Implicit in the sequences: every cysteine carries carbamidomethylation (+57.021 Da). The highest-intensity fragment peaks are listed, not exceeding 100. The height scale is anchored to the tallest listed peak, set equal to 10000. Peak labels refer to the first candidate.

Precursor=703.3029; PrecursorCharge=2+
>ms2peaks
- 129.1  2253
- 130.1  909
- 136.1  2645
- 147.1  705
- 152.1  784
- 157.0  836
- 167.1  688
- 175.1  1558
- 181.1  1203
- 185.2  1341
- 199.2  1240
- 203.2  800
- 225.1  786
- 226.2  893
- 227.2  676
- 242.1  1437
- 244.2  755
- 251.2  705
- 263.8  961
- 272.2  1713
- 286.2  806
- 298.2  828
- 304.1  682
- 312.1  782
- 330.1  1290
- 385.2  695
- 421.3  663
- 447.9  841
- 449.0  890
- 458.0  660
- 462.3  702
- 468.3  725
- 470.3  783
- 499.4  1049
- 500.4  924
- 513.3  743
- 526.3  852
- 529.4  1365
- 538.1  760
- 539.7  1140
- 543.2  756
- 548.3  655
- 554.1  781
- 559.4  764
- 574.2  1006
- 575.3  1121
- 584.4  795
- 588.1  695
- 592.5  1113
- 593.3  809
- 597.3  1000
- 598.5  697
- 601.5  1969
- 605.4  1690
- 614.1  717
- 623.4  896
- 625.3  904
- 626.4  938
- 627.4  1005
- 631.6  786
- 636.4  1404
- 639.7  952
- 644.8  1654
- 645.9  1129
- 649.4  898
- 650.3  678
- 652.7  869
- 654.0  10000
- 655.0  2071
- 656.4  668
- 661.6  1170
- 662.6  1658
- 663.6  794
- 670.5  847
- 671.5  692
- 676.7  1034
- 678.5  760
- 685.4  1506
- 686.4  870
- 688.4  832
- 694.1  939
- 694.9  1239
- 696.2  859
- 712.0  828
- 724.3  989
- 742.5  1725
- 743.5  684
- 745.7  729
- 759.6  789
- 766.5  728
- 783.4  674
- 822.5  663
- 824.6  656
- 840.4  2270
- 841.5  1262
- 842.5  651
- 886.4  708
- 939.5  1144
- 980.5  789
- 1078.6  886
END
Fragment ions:
136.1	imm. Y
175.1	y1
199.2	b2-H2O
272.2	y2
304.1	b3
470.3	y9++
499.4	y5-H3PO4
548.3	b5-H2O
597.3	y5
623.4	b6
654.0	p-H3PO4++
685.4	y7-H3PO4
686.4	y7-H3PO4 isotope
742.5	y8-H3PO4
743.5	y8-H3PO4 isotope
783.4	y7
840.4	y8
939.5	y9
Call: ESSYVGSVGTS[+79.9663]PR, probability 85%; ESSYVGSVGT[+79.9663]SPR, probability 15%
Same sequence; the site is what is uncertain.
Molecular formula: C55H89N16O25P
Precursor error: -0.7 ppm
From protein: FERM and PDZ domain-containing protein 3 (FRMPD3, Q5JV73)
Precursor neutral mass: 1404.591 Da
Order not fixed by the main ion series: E1-S3, S7-V8, G9-S11

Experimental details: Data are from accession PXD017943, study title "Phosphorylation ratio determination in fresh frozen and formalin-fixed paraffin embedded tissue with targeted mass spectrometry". Origin (species): Homo sapiens. Sample conditions: material: fresh frozen brain tissue; clinical group: normal brain. Spectrometer: Orbitrap Fusion Lumos. Fragment tolerance: 0.5 m/z.